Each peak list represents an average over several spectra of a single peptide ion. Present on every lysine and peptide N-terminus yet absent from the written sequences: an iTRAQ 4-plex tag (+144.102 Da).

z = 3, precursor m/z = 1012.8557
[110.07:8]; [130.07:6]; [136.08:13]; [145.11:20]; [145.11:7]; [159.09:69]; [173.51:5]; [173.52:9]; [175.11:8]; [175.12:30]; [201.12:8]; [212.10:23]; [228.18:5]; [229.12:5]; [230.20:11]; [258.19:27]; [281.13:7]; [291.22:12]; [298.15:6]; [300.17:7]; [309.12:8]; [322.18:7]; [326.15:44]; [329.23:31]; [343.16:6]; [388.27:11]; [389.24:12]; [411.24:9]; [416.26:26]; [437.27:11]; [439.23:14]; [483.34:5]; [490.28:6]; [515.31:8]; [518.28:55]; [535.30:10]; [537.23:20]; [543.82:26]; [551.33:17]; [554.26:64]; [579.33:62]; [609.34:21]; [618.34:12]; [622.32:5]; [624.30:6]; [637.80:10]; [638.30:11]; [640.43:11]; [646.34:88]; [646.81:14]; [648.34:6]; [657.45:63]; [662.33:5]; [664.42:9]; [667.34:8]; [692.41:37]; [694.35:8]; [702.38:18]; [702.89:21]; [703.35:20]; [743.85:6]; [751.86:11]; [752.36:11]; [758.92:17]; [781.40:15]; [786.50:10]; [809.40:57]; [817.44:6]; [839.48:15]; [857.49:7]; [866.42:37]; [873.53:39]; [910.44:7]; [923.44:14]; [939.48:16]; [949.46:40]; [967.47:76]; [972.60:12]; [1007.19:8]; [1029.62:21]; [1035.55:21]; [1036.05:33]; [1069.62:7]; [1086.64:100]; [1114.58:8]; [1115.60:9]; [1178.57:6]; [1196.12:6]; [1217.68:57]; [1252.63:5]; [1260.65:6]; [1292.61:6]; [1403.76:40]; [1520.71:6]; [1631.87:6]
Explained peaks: y1 +R (175.12), y4 +PLK (657.45), y4++ (329.23), y5 +E (786.50), y6 +S (873.53), y6++ (437.27), y7 +V (972.60), y8 +G (1029.62), y8++ (515.31), y9 +G (1086.64), y9++ (543.82), y10 +M (1217.68), y10++ (609.34), y11 +W (1403.76), y11++ (702.38), y12++ +I (758.92), y13 +D (1631.87), y17++ (1035.55), y19++ +GT (1114.58), y20++ +Y (1196.12), b1 +L (258.19), b2 +M (389.24), b3 +E (518.28), b4 +Q (646.34), b5 +Y (809.40), b6 +G (866.42), b7 +T (967.47), b9 +PN (1178.57), b10 +N (1292.61), b12 +ID (1520.71), y4-NH3 (640.43), y9-NH3 (1069.62), y9-NH3++ (535.30), b7-H2O (949.46), a1 (230.20), a3 (490.28), a4 (618.34), a5 (781.40), a7 (939.48), precursor-NH3+++ (1007.19), internal-ID-CO (201.12), internal-PN (212.10), internal-ID (229.12), internal-IW (300.17), internal-PNN (326.15), internal-NID (343.16), internal-PNNI (439.23), internal-PLK (483.34), internal-PNNID (554.26), internal-PNNIDI (667.34), Y immonium (136.08), W immonium (159.09), whole tag (145.11), y11++ isotope (702.89), y17++ isotope (1036.05)
Peptide: LMEQYGTPNNIDIWMGGVSEPLKR
Conf.: secure
Alternative assignments: none
Monoisotopic mass: 3035.5452 Da
Order not fixed by the main ion series: P8-N9, P21-K23

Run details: Sampled organism(s): Plasmodium falciparum. Fragmented by HCD.